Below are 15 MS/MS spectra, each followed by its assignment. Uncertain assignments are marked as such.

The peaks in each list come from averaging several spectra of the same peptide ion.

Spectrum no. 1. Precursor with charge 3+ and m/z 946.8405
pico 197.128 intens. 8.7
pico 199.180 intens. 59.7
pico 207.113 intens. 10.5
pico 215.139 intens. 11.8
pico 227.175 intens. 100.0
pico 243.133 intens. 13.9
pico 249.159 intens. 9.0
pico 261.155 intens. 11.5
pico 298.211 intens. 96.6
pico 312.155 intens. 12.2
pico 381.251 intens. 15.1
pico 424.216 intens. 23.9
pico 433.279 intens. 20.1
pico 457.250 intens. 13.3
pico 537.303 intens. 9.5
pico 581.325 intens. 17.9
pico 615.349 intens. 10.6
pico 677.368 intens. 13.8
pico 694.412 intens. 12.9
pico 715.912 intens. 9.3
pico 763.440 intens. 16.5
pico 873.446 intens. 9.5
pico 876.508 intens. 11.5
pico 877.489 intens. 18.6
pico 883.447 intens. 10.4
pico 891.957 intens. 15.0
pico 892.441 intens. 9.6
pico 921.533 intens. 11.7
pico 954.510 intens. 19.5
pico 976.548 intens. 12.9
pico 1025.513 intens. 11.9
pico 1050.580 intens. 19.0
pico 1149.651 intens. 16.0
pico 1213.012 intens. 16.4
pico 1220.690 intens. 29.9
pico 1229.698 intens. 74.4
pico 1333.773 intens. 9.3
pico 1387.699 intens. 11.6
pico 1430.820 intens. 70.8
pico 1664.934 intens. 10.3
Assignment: EILDPIAMENAIN[Deamidated]AIPGVVTVGLFANR
Confidence: long shot
Other candidates: EILDPIAMEN[Deamidated]AINAIPGVVTVGLFANR [long shot]
Same sequence; the site is what is uncertain.
Assigned peaks for the leading candidate: 215.139 a(2); 243.133 b(2); 615.349 y(12)^2+; 677.368 y(6); 877.489 y(8); 883.447 b(8); 976.548 y(9); 1229.698 y(12)

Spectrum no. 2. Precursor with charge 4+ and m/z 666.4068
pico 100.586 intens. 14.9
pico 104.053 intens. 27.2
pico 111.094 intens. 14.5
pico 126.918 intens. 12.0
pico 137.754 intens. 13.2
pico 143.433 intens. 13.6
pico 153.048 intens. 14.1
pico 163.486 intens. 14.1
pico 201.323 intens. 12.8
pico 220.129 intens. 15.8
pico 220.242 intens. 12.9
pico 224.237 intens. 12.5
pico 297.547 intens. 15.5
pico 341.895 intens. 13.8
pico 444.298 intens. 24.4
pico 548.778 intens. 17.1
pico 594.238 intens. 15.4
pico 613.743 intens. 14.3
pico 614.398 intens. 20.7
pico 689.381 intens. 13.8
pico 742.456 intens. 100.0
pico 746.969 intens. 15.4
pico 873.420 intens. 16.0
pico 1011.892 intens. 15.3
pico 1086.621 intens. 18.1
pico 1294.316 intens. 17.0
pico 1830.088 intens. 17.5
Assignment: DSPKKAITLILAVLLGGMVGAGIVLGR
Confidence: toss-up
Other candidates: n/a
Assigned peaks: 104.053 M immonium; 444.298 y(4); 614.398 y(6); 742.456 y(8); 1086.621 y(12)

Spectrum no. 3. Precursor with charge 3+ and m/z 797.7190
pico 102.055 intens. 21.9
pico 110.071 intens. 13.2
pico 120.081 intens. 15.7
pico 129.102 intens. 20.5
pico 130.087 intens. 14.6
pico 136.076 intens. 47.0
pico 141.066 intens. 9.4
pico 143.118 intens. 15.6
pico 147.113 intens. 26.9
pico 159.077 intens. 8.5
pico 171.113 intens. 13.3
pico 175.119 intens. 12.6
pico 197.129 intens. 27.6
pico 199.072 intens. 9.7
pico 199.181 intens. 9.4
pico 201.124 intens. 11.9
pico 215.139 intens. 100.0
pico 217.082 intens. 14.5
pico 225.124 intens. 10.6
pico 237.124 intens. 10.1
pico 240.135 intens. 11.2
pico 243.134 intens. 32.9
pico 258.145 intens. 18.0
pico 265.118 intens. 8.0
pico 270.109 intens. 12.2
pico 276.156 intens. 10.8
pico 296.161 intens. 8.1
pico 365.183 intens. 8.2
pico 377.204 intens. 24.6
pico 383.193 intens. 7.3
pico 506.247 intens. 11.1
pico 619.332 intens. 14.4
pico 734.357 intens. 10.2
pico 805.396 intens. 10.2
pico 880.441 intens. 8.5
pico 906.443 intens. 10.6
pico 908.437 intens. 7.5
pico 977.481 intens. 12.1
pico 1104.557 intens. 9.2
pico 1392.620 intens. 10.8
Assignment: ELASEVGSLLTYEATADLETEK, carrying a sodium ion in place of a proton (+21.982 Da) at an undetermined site
Confidence: near certain
Other candidates: n/a
Assigned peaks: 102.055 a(1); 129.102 y(1)-H2O; 130.087 y(1)-NH3; 136.076 Y immonium; 141.066 internal-AS-H2O; 147.113 y(1); 159.077 internal-AS; 199.072 internal-SE-H2O; 201.124 internal-SL; 215.139 a(2); 217.082 internal-SE; 225.124 b(2)-H2O; 237.124 internal-TY-CO; 243.134 b(2); 258.145 y(2)-H2O; 265.118 internal-TY; 276.156 y(2); 296.161 b(3)-H2O; 377.204 y(3); 383.193 b(4)-H2O; 506.247 y(4); 619.332 y(5); 734.357 y(6); 805.396 y(7); 906.443 y(8); 977.481 y(9); 1392.620 y(12)

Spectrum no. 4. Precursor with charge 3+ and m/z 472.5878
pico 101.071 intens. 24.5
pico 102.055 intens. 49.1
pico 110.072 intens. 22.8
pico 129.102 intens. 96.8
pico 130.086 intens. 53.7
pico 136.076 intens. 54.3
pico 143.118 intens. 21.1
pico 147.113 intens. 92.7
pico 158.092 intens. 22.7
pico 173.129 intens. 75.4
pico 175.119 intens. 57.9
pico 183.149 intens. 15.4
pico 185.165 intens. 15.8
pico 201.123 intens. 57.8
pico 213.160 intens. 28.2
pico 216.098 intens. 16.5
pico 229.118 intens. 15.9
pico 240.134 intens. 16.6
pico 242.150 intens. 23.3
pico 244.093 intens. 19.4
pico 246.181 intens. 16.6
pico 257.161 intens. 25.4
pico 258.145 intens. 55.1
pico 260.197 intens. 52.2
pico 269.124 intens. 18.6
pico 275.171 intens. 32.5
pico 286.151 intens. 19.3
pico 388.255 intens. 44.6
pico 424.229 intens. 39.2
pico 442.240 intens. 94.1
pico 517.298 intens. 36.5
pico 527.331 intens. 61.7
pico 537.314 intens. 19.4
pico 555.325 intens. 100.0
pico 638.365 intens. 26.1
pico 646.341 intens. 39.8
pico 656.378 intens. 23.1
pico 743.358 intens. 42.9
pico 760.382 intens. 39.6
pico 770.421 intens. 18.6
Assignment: ERVGLTNEELQK
Confidence: near certain
Other candidates: n/a
Assigned peaks: 101.071 Q immonium; 102.055 a(1); 129.102 y(1)-H2O; 130.086 y(1)-NH3; 147.113 y(1); 216.098 internal-TN; 242.150 internal-LQ; 244.093 internal-NE; 257.161 y(2)-H2O; 258.145 y(2)-NH3; 269.124 b(2)-NH3; 275.171 y(2); 286.151 b(2); 388.255 y(3); 424.229 b(4)-H2O; 442.240 b(4); 517.298 y(4); 527.331 a(5); 537.314 b(5)-H2O; 555.325 b(5); 638.365 b(6)-H2O; 646.341 y(5); 656.378 b(6); 743.358 y(6)-NH3; 760.382 y(6); 770.421 b(7)

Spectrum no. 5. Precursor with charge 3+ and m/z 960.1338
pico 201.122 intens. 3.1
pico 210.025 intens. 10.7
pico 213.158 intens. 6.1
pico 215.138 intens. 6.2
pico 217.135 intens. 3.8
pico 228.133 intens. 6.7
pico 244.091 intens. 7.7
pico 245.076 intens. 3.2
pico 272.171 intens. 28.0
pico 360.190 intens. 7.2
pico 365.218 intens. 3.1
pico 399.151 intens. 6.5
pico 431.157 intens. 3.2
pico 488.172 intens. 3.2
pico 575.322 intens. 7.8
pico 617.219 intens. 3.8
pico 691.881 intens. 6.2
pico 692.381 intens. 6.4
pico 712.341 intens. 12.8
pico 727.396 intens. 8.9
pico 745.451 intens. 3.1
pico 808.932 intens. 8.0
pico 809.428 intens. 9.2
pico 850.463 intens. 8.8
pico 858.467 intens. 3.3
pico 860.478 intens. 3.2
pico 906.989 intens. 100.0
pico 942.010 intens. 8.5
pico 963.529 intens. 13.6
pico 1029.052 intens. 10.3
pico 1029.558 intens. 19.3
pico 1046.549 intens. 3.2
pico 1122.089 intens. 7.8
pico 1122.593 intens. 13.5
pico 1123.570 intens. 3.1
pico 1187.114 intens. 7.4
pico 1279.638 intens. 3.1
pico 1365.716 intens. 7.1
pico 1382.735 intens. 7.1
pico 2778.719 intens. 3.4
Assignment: EN[Deamidated]FDEWMIPVYAPAPFIPVRGEGSR
Confidence: very likely
Other candidates: n/a
Assigned peaks: 244.091 internal-GEG; 245.076 b(2); 360.190 internal-PVY; 431.157 internal-DEW; 691.881 y(13)^2+; 692.381 y(13)^2+ isotope; 727.396 y(14)^2+; 808.932 y(15)^2+; 809.428 y(15)^2+ isotope; 858.467 y(16)^2+; 906.989 y(17)^2+; 963.529 y(18)^2+; 1029.052 y(19)^2+; 1029.558 y(19)^2+ isotope; 1122.089 y(20)^2+; 1122.593 y(20)^2+ isotope; 1365.716 y(13)-NH3; 1382.735 y(13)

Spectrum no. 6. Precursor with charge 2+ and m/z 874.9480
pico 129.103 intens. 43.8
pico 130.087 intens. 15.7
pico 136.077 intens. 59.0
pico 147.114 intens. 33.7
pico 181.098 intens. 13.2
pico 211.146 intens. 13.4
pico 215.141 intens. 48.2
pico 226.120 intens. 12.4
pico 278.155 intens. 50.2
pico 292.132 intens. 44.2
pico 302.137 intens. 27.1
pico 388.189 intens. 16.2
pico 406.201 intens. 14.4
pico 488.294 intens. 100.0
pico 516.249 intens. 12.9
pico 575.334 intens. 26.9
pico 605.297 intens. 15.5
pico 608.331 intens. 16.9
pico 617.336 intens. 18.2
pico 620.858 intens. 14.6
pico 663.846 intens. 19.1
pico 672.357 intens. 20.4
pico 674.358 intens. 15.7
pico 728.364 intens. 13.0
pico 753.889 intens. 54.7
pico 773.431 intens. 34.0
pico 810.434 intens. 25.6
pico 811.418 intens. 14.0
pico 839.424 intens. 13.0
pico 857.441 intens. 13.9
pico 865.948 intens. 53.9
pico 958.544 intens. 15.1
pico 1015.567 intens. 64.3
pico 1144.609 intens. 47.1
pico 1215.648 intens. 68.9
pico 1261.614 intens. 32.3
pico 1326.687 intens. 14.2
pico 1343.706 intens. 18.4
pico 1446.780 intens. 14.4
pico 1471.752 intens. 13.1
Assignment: ELYQAEGGKGVEPLMK
Confidence: near certain
Other candidates: n/a
Assigned peaks: 129.103 y(1)-H2O; 130.087 y(1)-NH3; 136.077 Y immonium; 147.114 y(1); 211.146 internal-PL; 215.141 a(2); 278.155 y(2); 292.132 internal-YQ; 388.189 b(3)-H2O; 406.201 b(3); 488.294 y(4); 516.249 b(4)-H2O; 605.297 b(5); 608.331 y(12)^2+; 617.336 y(5); 663.846 y(13)-NH3^2+; 672.357 y(13)^2+; 753.889 y(14)^2+; 773.431 y(7); 810.434 y(15)^2+; 865.948 precursor-H2O^2+; 958.544 y(9); 1015.567 y(10); 1144.609 y(11); 1215.648 y(12); 1261.614 b(12); 1326.687 y(13)-NH3; 1343.706 y(13); 1471.752 b(14)

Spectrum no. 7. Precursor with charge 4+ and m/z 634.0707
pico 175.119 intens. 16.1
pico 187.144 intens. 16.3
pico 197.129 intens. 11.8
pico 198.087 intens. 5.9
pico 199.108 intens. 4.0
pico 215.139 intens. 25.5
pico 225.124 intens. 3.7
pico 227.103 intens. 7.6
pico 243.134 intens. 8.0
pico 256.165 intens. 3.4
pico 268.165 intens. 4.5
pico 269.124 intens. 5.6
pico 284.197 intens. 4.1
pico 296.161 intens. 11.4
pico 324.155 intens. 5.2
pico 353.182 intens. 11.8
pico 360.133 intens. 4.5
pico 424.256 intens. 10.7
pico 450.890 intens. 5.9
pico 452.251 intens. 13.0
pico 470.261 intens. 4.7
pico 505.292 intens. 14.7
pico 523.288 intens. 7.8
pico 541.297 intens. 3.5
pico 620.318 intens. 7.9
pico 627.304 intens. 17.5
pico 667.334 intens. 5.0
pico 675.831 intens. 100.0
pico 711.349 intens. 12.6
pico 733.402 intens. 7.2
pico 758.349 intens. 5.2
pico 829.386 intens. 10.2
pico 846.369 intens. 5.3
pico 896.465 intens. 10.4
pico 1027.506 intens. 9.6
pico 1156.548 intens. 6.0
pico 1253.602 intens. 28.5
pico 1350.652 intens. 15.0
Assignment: ELAGVAGC[Carbamidomethyl]AVAIAPPEMYIDMAKR
Confidence: near certain
Other candidates: n/a
Assigned peaks: 175.119 y(1); 199.108 internal-PE-CO; 215.139 a(2); 225.124 b(2)-H2O; 227.103 internal-PE; 243.134 b(2); 256.165 internal-AIA; 284.197 internal-VAI; 296.161 b(3)-H2O; 324.155 internal-PPE; 353.182 b(4)-H2O; 360.133 internal-AGC[Carbamidomethyl]A; 450.890 y(11)^3+; 452.251 b(5)-H2O; 470.261 b(5); 505.292 y(4); 523.288 b(6)-H2O; 541.297 b(6); 620.318 y(5); 627.304 y(10)^2+; 675.831 y(11)^2+; 711.349 y(12)^2+; 733.402 y(6); 758.349 b(8); 829.386 b(9); 896.465 y(7); 1027.506 y(8); 1156.548 y(9); 1253.602 y(10); 1350.652 y(11)

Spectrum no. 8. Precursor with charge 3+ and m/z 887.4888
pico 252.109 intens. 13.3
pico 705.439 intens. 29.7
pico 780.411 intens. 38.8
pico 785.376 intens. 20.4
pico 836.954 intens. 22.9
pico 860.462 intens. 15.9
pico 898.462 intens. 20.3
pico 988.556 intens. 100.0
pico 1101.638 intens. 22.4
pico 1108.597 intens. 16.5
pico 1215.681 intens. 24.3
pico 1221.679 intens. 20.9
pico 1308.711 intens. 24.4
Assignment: ELAERADLPLLSHNLPADFAALRK
Confidence: very likely
Other candidates: n/a
Assigned peaks: 252.109 internal-HN; 705.439 y(6); 780.411 b(14)^2+; 785.376 b(7); 836.954 b(15)^2+; 898.462 b(8); 988.556 y(9); 1101.638 y(10); 1108.597 b(10); 1215.681 y(11); 1221.679 b(11); 1308.711 b(12)

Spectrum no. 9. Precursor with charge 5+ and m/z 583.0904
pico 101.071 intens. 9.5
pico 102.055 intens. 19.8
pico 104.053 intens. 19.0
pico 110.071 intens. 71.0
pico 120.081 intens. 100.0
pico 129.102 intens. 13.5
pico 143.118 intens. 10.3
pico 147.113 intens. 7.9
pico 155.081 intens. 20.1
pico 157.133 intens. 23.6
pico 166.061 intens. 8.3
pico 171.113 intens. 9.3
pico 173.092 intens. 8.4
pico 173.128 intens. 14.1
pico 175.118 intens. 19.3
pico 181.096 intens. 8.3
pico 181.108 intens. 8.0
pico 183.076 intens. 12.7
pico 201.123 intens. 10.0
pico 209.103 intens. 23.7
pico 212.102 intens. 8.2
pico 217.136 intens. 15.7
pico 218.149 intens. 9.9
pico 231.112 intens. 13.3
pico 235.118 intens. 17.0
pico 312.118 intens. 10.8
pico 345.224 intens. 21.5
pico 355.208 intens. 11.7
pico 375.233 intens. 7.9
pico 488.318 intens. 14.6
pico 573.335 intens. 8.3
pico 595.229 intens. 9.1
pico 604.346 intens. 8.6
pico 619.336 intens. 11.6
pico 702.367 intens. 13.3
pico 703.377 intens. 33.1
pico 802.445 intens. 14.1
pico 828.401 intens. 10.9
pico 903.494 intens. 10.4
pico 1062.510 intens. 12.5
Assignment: E[Glu->pyro-Glu]AEFPTGIM[Oxidation]LEQHAIAIPHC[Carbamidomethyl]EAIHAK
Confidence: very likely
Other candidates: n/a
Assigned peaks: 101.071 Q immonium; 102.055 E immonium; 104.053 M immonium; 110.071 H immonium; 120.081 F immonium; 129.102 y(1)-H2O; 143.118 internal-GI-CO; 147.113 y(1); 155.081 a(2); 171.113 internal-GI; 181.108 internal-HA-CO; 183.076 b(2); 201.123 y(2)-NH3; 209.103 internal-HA; 218.149 y(2); 235.118 internal-PH; 312.118 b(3); 355.208 y(3); 595.229 internal-PHC[Carbamidomethyl]EA; 828.401 y(7); 1062.510 y(9)

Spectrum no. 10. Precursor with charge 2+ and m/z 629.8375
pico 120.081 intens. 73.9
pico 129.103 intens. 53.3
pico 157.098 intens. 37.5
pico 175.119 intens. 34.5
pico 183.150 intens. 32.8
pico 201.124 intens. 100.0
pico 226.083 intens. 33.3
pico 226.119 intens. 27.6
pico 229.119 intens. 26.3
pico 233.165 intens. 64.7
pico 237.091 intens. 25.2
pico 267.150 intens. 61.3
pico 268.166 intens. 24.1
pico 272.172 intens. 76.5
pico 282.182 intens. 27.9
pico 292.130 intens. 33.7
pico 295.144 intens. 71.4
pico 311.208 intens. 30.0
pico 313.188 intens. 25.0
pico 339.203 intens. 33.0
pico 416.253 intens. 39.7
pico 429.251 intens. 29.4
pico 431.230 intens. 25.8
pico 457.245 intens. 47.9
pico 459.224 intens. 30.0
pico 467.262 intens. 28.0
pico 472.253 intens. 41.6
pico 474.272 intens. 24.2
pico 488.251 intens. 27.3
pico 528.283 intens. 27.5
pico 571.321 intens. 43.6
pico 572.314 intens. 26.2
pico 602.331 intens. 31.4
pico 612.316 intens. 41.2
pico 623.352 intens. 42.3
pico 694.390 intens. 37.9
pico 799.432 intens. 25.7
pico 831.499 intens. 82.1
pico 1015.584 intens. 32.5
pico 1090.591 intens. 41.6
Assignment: ENPSPFVDILK
Confidence: toss-up
Other candidates: n/a
Assigned peaks: 120.081 F immonium; 129.103 y(1)-H2O; 226.083 b(2)-H2O; 416.253 y(7)^2+; 831.499 y(7); 1015.584 y(9)

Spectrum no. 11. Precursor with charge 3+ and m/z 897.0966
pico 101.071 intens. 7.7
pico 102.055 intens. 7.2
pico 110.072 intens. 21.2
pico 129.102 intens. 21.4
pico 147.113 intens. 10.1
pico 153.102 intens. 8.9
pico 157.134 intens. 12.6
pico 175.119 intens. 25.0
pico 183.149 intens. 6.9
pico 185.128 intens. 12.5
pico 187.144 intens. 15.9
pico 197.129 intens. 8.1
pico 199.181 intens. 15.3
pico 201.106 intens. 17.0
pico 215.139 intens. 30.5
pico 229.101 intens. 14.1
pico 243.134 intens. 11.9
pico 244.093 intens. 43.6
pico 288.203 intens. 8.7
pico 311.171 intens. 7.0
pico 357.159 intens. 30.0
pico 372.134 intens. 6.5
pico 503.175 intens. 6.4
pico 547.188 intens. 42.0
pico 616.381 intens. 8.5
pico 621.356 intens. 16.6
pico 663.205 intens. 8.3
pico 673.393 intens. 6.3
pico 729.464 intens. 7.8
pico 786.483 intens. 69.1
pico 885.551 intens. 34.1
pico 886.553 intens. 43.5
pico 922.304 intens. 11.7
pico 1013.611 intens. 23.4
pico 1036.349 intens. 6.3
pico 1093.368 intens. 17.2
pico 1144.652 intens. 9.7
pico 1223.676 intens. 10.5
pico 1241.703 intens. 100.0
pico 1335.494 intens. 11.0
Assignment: EIPGGC[Carbamidomethyl]MC[Carbamidomethyl]C[Carbamidomethyl]VNGLPMQVGLNTLLR
Confidence: very likely
Other candidates: n/a
Assigned peaks: 101.071 Q immonium; 102.055 a(1); 175.119 y(1); 201.106 internal-PM-CO; 215.139 a(2); 229.101 internal-PM; 243.134 b(2); 288.203 y(2); 357.159 internal-PMQ; 372.134 internal-PGGC[Carbamidomethyl]; 503.175 internal-PGGC[Carbamidomethyl]M; 616.381 y(5); 621.356 y(11)^2+; 663.205 internal-PGGC[Carbamidomethyl]MC[Carbamidomethyl]; 729.464 y(6); 786.483 y(7); 885.551 y(8); 1013.611 y(9); 1144.652 y(10); 1241.703 y(11); 1335.494 b(12)

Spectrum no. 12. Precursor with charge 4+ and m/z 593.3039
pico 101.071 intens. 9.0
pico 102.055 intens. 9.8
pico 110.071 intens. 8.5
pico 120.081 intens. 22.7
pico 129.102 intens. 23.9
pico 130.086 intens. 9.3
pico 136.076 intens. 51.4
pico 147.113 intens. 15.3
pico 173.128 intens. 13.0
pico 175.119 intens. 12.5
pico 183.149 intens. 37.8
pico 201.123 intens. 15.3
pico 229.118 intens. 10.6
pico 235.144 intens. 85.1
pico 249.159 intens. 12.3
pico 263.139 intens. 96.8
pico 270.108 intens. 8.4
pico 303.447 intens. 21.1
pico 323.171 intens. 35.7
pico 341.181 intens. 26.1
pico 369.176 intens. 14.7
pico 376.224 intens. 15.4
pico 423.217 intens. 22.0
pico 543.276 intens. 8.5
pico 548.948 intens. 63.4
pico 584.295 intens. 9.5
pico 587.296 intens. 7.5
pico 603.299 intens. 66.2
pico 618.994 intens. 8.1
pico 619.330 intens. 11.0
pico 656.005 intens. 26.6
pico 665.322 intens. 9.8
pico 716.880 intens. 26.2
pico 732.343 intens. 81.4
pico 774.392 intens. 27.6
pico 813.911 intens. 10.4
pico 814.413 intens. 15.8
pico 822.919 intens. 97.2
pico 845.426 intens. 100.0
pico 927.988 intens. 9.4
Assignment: EGTVEPLPN[Deamidated]GKRLPTDFNEGAK
Confidence: very likely
Other candidates: n/a
Assigned peaks: 102.055 a(1); 120.081 F immonium; 129.102 y(1)-H2O; 130.086 y(1)-NH3; 147.113 y(1); 201.123 y(2)-NH3; 270.108 b(3)-H2O; 369.176 b(4)-H2O; 423.217 internal-PLPN[Deamidated]; 548.948 y(15)^3+; 618.994 y(17)^3+; 619.330 y(17)^3+ isotope; 665.322 y(6); 716.880 y(13)^2+; 774.392 y(14)^2+; 813.911 y(15)-H2O^2+; 814.413 y(15)-NH3^2+; 822.919 y(15)^2+; 927.988 y(17)^2+

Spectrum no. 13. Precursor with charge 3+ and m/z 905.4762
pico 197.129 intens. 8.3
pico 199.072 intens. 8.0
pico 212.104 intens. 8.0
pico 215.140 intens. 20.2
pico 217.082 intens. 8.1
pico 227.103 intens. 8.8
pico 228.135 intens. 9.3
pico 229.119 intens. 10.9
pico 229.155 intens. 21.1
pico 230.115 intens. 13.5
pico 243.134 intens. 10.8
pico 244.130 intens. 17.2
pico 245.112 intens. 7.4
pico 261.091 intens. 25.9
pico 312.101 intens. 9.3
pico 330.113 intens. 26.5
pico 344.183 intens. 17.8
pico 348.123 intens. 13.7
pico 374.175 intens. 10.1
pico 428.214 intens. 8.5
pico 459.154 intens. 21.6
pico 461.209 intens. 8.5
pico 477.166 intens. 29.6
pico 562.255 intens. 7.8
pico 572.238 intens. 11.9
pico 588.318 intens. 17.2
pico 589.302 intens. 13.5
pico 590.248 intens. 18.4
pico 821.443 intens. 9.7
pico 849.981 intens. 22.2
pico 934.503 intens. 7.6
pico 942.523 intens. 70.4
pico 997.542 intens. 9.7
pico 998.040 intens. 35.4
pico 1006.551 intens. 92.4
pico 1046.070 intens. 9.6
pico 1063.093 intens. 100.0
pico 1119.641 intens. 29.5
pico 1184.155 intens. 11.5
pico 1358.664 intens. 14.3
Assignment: ESMEIIQANGATLAGVLISLDRQER
Confidence: very likely
Other candidates: n/a
Assigned peaks: 197.129 internal-TL-H2O; 199.072 b(2)-H2O; 212.104 internal-GAT-H2O; 215.140 internal-TL; 217.082 b(2); 228.135 internal-AGV; 229.119 internal-LD; 230.115 internal-GAT; 243.134 internal-EI; 261.091 internal-ME; 330.113 b(3)-H2O; 348.123 b(3); 374.175 internal-MEI; 459.154 b(4)-H2O; 461.209 internal-SMEI; 477.166 b(4); 562.255 a(5); 572.238 b(5)-H2O; 588.318 y(4); 590.248 b(5); 849.981 y(16)^2+; 942.523 y(18)^2+; 997.542 y(19)-H2O^2+; 998.040 y(19)-NH3^2+; 1006.551 y(19)^2+; 1063.093 y(20)^2+; 1119.641 y(21)^2+; 1184.155 y(22)^2+; 1358.664 b(13)

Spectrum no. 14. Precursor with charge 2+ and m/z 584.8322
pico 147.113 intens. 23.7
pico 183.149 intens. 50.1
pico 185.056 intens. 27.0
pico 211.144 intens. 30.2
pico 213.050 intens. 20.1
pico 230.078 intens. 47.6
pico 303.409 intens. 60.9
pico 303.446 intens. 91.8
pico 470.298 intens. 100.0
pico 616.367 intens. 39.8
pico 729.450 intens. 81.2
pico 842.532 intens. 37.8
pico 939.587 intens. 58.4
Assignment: DNPLINILEK
Confidence: near certain
Other candidates: n/a
Assigned peaks: 147.113 y(1); 183.149 internal-PL-CO; 211.144 internal-PL; 213.050 b(2)-NH3; 230.078 b(2); 470.298 y(8)^2+; 616.367 y(5); 729.450 y(6); 842.532 y(7); 939.587 y(8)

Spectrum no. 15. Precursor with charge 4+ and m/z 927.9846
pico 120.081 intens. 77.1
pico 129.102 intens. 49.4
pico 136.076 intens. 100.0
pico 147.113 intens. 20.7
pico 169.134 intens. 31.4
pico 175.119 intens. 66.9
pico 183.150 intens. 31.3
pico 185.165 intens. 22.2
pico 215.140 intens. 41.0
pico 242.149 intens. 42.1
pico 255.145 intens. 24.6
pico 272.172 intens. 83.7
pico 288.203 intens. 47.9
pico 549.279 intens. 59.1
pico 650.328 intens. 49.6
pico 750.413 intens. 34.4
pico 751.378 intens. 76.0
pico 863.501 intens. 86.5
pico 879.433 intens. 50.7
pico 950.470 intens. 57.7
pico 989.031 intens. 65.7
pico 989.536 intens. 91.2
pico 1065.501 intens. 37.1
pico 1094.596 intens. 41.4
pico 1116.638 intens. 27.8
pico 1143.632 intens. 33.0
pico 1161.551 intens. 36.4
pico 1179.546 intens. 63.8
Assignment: ELLSHGLLPGVVQVPHN[Deamidated]GQPIVLMNDAQTTGGYPR
Confidence: very likely
Other candidates: n/a
Assigned peaks: 136.076 Y immonium; 175.119 y(1); 215.140 a(2); 255.145 y(2)-NH3; 272.172 y(2); 549.279 y(5); 650.328 y(6); 750.413 b(7); 751.378 y(7); 863.501 b(8); 879.433 y(8); 950.470 y(9); 989.031 b(19)^2+; 989.536 b(19)^2+ isotope; 1065.501 y(10); 1116.638 b(11); 1143.632 b(22)^2+; 1179.546 y(11)

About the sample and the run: Source species: Escherichia coli. Fragmentation by HCD.